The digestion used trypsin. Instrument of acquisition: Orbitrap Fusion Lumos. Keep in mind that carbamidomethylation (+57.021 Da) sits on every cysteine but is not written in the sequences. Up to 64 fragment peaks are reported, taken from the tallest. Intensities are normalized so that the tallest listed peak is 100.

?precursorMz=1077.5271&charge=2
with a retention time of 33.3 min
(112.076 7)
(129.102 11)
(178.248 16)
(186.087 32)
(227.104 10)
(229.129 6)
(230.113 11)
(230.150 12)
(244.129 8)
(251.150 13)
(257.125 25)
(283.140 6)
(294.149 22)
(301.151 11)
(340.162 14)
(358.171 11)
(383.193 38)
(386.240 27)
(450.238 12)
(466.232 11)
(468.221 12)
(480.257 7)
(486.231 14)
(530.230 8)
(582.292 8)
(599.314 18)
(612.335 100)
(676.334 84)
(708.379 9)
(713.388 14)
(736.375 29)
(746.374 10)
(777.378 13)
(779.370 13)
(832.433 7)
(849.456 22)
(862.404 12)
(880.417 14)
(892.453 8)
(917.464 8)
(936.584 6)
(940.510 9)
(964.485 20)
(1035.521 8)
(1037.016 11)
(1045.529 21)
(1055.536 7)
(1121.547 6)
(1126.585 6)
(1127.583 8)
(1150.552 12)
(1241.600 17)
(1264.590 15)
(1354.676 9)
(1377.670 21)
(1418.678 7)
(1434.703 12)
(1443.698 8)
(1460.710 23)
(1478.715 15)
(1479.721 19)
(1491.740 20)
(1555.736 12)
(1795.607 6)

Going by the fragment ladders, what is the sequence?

A neutral mass of 2153.040 Da follows from the precursor at m/z 1077.5271 with charge 2+.

Reading from the C-terminal end, the y series starts at water plus a proton (19.018):
y2 294.149: +275.131 = possibly F + Q, or K + M(+15.99)
y ion 450.238: +156.089 = possibly R, or G + V
y ion 676.334: +226.096 = possibly E + P
y ion 777.378: +101.044 = T
y ion 1418.678: +641.300 = a gap, left open
y ion 1555.736: +137.058 = H
Intact peptide (MH+) less the final y ion: 598.31 = a gap, left open

b ions: N-terminus first, starting mass one proton (1.007):
b2 186.087: +185.080 = possibly A + N, or G + Q
b3 257.125: +71.038 = A
b4 358.171: +101.046 = T
b5 486.231: +128.060 = Q
b6 599.314: +113.083 = L/I
b7 736.375: +137.061 = H
b8 849.456: +113.081 = L/I
b9 964.485: +115.029 = D
b10 1035.521: +71.036 = A
b11 1150.552: +115.031 = D
b12 1264.590: +114.038 = N
b13 1377.670: +113.080 = L/I
b14 1478.715: +101.045 = T

That gives <gap 185.080>ATQLHLDADNLT<gap 226.096><gap 156.089><gap 275.131>; these steps do not settle the rest. Read L as L or I.

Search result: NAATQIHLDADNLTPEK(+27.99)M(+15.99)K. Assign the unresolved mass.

The gap of 185.080 is NA, calculated 185.080.
The gap of 226.096 is PE, calculated 226.095.
The gap of 156.089 is K(+27.99), calculated 156.090.
The gap of 275.131 is M(+15.99)K, calculated 275.130.
Total: 2153.042 Da calculated, 2153.040 Da from the precursor.

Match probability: 0.90
Peak assignments: 612.335 is y5-CH4SO, 676.334 is y5, 383.193 is internal PEK(+27.99), 186.087 is b2, 736.375 is b7, 386.240 is y3-CH4SO, 257.125 is b3, 1460.710 is b14-H2O, 294.149 is y2, 849.456 is b8, 1045.529 is precursor-CH4SO(2+), 1377.670 is b13, 964.485 is b9, 1491.740 is y13-CH4SO, 1479.721 is b14 13C, 599.314 is b6, 1241.600 is y11-CH4SO, 1478.715 is b14, 1264.590 is b12, 340.162 is b4-H2O, 486.231 is b5, 251.150 is internal IH, 777.378 is y6, 230.150 is y2-CH4SO, 468.221 is b5-H2O, 450.238 is y3, 1150.552 is b11, 1555.736 is y13, 301.151 is internal ATQ, 358.171 is b4, 129.102 is y1-H2O, 230.113 is internal TQ, 227.104 is internal PE, 940.510 is y8-CH4SO, 708.379 is a7, 1354.676 is y12-CH4SO, 530.230 is internal PEK(+27.99)M(+15.99), 244.129 is internal AAT, 582.292 is b6-NH3, 1035.521 is b10, 1055.536 is y9-CH4SO, 1418.678 is y12, 480.257 is internal TQIH, 832.433 is b8-NH3, 283.140 is internal ATQ-H2O, 229.129 is a3